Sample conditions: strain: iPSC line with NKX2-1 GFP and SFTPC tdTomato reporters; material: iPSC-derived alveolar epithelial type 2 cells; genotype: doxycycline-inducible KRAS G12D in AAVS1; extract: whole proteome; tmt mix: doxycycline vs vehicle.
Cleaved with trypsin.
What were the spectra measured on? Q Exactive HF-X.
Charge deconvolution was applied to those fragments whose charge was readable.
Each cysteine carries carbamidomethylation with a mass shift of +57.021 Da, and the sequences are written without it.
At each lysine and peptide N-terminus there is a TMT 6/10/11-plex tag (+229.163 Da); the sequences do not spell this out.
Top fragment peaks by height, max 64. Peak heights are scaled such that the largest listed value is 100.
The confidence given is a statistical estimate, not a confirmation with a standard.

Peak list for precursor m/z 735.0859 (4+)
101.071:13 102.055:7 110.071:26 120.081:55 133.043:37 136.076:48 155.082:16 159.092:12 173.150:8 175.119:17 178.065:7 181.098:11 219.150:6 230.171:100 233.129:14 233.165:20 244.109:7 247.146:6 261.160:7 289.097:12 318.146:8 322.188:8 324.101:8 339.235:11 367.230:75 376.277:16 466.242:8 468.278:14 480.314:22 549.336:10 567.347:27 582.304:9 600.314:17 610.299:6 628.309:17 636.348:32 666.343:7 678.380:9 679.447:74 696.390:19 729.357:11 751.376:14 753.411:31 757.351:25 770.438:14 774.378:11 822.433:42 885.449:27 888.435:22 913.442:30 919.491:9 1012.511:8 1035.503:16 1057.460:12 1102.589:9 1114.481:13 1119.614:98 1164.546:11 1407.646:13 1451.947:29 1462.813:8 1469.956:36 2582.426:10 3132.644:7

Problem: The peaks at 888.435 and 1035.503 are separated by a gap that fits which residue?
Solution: The separation is 147.068, consistent with phenylalanine (F) at residue mass 147.068.

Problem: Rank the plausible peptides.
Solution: HTCEQGDGVGPYGWEFHDGLSFGR
Confidence: secure

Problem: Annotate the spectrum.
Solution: cleaved tag 230.171, b1+ 367.230, immonium F 120.081, immonium Y 136.076, immonium C(cam) 133.043, y6+ 636.348, immonium H 110.071, b4+ 757.351, y8+ 888.435, b3+ 628.309, a3+ 600.314, y1+ 175.119, y9+ 1035.503, b2+ 468.278, y7+ 751.376, b8+ 1114.481, immonium Q 101.071, y12+ 1407.646, immonium W 159.092, b7+ 1057.460, y10+ 1164.546, a1+ 339.235, a4+ 729.357, GPY internal 318.146, y4+ 466.242, immonium E 102.055, b3-H2O+ 610.299